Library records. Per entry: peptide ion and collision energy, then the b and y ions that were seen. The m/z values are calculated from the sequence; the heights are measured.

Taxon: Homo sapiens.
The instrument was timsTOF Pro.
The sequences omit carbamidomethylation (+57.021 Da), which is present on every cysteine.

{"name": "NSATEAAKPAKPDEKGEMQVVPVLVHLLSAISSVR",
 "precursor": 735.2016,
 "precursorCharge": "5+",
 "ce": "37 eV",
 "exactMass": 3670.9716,
 "ms2": {"535.285": [999, "b11++"], "745.956": [963, "y14++"], "719.405": [678, "y7"], "541.819": [598, "y10++"], "1091.544": [571, "b21++"], "273.119": [553, "b3"], "832.489": [544, "y8"], "471.238": [535, "b10++"], "1042.010": [526, "b20++"], "448.251": [508, "y4"], "645.284": [500, "b7"], "632.373": [490, "y6"], "647.896": [464, "y12++"], "1181.700": [428, "y11"], "705.847": [419, "b14++"], "945.573": [419, "y9"], "591.354": [384, "y11++"], "561.336": [366, "y5"], "928.446": [321, "b18++"], "941.469": [303, "b10"], "1490.905": [303, "y14"], "1067.606": [294, "y20++"], "274.187": [268, "y2"], "1196.175": [259, "y22++"], "503.210": [250, "b5"], "473.290": [232, "y9++"], "697.430": [232, "y13++"], "1294.784": [232, "y12"], "795.490": [223, "y15++"], "845.025": [223, "y16++"], "374.167": [205, "b4"], "1082.632": [89, "y10"]}}

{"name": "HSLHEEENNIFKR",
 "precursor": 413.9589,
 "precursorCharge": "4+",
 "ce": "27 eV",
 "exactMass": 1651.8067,
 "ms2": {"450.282": [999, "y3"], "338.182": [859, "b3"], "303.214": [720, "y2"], "475.241": [674, "b4"], "604.284": [480, "b5"], "367.167": [472, "b6++"], "862.369": [441, "b7"], "563.366": [434, "y4"], "431.688": [403, "b7++"], "488.710": [395, "b8++"], "976.412": [380, "b8"], "791.452": [372, "y6"], "677.409": [279, "y5"], "733.326": [209, "b6"]}}

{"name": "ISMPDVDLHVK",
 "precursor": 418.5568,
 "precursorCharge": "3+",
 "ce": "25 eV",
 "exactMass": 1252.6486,
 "ms2": {"461.753": [999, "y8++"], "710.420": [628, "y6"], "825.446": [628, "y7"], "413.227": [619, "y7++"], "611.351": [580, "y5"], "527.273": [552, "y9++"], "643.312": [371, "b6"], "383.240": [361, "y3"], "922.499": [314, "y8"], "496.324": [105, "y4"], "246.181": [95, "y2"]}}

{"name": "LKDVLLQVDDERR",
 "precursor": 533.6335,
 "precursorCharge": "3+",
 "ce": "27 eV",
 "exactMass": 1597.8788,
 "ms2": {"679.357": [999, "y11++"], "743.405": [292, "y12++"], "572.309": [277, "y9++"], "621.844": [247, "y10++"], "515.767": [141, "y8++"], "460.263": [120, "y3"], "575.290": [73, "y4"], "459.225": [67, "y7++"], "345.662": [55, "y5++"], "230.635": [53, "y3++"], "288.148": [51, "y4++"], "789.385": [48, "y6"], "242.186": [47, "b2"], "357.213": [44, "b3"], "917.444": [44, "y7"], "331.220": [43, "y2"], "1143.612": [34, "y9"], "682.450": [30, "b6"], "810.508": [28, "b7"], "909.577": [26, "b8"], "569.366": [23, "b5"], "712.891": [23, "b12++"], "395.196": [23, "y6++"], "690.317": [23, "y5"], "1024.604": [21, "b9"], "570.319": [17, "b10++"], "456.282": [15, "b4"], "1030.528": [12, "y8"], "1139.631": [7, "b10"]}}

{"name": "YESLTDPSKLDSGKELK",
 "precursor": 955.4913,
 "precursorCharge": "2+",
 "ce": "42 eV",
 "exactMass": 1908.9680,
 "ms2": {"389.239": [999, "y3"], "293.113": [617, "b2"], "776.415": [468, "y7"], "594.277": [405, "b5"], "709.304": [400, "b6"], "380.145": [371, "b3"], "1021.484": [240, "b9"], "661.388": [234, "y6"], "1417.753": [188, "y13"], "1201.679": [131, "y11"], "574.356": [120, "y5"], "889.499": [68, "y8"], "1104.626": [68, "y10"], "493.229": [63, "b4"], "1521.743": [63, "b14"], "1017.594": [57, "y9"], "1316.706": [57, "y12"]}}

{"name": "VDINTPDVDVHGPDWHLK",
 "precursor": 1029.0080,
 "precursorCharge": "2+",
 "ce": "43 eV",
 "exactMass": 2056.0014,
 "ms2": {"397.256": [999, "y3"], "215.103": [959, "b2"], "852.436": [919, "y7"], "543.277": [879, "b5"], "1205.580": [839, "b11"], "442.230": [813, "b4"], "755.357": [733, "b7"], "583.335": [719, "y4"], "1203.591": [679, "y10"], "1088.564": [653, "y9"], "260.197": [599, "y2"], "854.425": [586, "b8"], "795.415": [559, "y6"], "1068.521": [466, "b10"], "1514.739": [386, "y13"], "640.330": [360, "b6"], "989.495": [293, "y8"], "1302.659": [280, "y11"], "1474.681": [160, "b14"], "969.452": [133, "b9"]}}

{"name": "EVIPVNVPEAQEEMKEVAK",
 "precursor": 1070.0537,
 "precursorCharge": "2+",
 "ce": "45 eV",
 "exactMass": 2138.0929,
 "ms2": {"538.324": [999, "b5"], "317.218": [867, "y3"], "446.261": [806, "y4"], "751.435": [806, "b7"], "439.255": [638, "b4"], "963.482": [578, "y8"], "229.118": [530, "b2"], "342.202": [493, "b3"], "834.439": [493, "y7"], "977.530": [457, "b9"], "652.366": [385, "b6"], "574.356": [289, "y5"], "1388.673": [277, "y12"], "705.396": [120, "y6"], "1162.577": [120, "y10"]}}

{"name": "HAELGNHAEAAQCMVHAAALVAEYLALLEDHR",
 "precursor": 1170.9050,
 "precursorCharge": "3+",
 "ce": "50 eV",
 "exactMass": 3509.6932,
 "ms2": {"1061.559": [999, "y19++"], "759.353": [932, "b7"], "427.205": [808, "y3"], "1141.575": [808, "y20++"], "959.433": [595, "b9"], "810.356": [584, "b15++"], "853.453": [573, "y7"], "615.286": [539, "b12++"], "695.302": [539, "b13++"], "1041.983": [528, "b20++"], "312.178": [494, "y2"], "985.441": [494, "b19++"], "556.247": [483, "y4"], "878.886": [471, "b16++"], "1421.692": [471, "b27++"], "830.390": [427, "b8"], "508.251": [348, "b5"], "1129.600": [270, "y9"], "782.416": [236, "y6"], "669.331": [135, "y5"], "1030.470": [135, "b10"], "1329.680": [123, "y11"], "1091.518": [112, "b21++"], "1127.036": [112, "b22++"]}}

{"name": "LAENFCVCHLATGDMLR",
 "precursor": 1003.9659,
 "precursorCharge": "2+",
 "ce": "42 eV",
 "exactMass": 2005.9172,
 "ms2": {"419.243": [999, "y3"], "1272.619": [830, "y11"], "692.340": [796, "y6"], "735.313": [796, "b6"], "534.270": [728, "y4"], "1315.592": [677, "b11"], "1416.640": [643, "b12"], "428.214": [491, "b4"], "575.282": [474, "b5"], "591.292": [423, "y5"], "763.377": [406, "y7"], "1173.550": [356, "y10"], "876.461": [339, "y8"], "1244.555": [203, "b10"], "834.381": [169, "b7"]}}

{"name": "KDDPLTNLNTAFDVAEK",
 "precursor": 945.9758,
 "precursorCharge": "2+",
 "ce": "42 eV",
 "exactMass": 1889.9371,
 "ms2": {"347.193": [999, "y3"], "276.155": [724, "y2"], "446.261": [693, "y4"], "359.156": [612, "b3"], "1532.796": [612, "y14"], "569.293": [571, "b5"], "561.288": [550, "y5"], "897.468": [520, "b8"], "1322.659": [438, "y12"], "994.484": [367, "y9"], "1445.691": [336, "b13"], "708.356": [255, "y6"], "1107.568": [255, "y10"], "1112.558": [245, "b10"], "1221.611": [235, "y11"], "1183.595": [214, "b11"], "784.384": [143, "b7"], "670.341": [133, "b6"], "779.393": [122, "y7"], "880.441": [102, "y8"]}}

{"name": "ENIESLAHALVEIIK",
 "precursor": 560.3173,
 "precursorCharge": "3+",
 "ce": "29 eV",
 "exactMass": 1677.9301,
 "ms2": {"661.888": [999, "y12++"], "373.281": [336, "y3"], "553.850": [316, "y10++"], "601.392": [304, "y5"], "597.366": [289, "y11++"], "497.308": [281, "y9++"], "718.430": [281, "y13++"], "244.093": [246, "b2"], "714.476": [242, "y6"], "922.572": [219, "y8"], "686.336": [199, "b6"], "461.790": [191, "y8++"], "573.251": [168, "b5"], "260.197": [152, "y2"], "785.513": [148, "y7"], "357.177": [129, "b3"], "710.378": [94, "b13++"], "502.324": [39, "y4"]}}

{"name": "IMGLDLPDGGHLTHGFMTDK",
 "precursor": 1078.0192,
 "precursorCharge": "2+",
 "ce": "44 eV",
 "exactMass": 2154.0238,
 "ms2": {"494.228": [999, "y4"], "698.318": [812, "y6"], "530.264": [728, "b5"], "643.348": [270, "b6"], "245.132": [250, "b2"]}}

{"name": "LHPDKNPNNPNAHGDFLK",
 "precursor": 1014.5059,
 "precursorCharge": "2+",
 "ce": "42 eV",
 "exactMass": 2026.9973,
 "ms2": {"591.325": [999, "b5"], "579.314": [928, "y5"], "463.230": [785, "b4"], "1030.506": [671, "b9"], "251.150": [642, "b2"], "1323.644": [642, "y12"], "998.505": [599, "y9"], "705.368": [457, "b6"], "407.265": [300, "y3"], "716.373": [171, "y6"]}}

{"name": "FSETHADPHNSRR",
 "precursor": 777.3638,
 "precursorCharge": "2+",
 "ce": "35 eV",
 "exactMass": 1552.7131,
 "ms2": {"766.407": [999, "y6"], "788.321": [808, "b7"], "465.198": [209, "b4"], "673.294": [182, "b6"], "602.257": [104, "b5"], "669.354": [87, "y5"]}}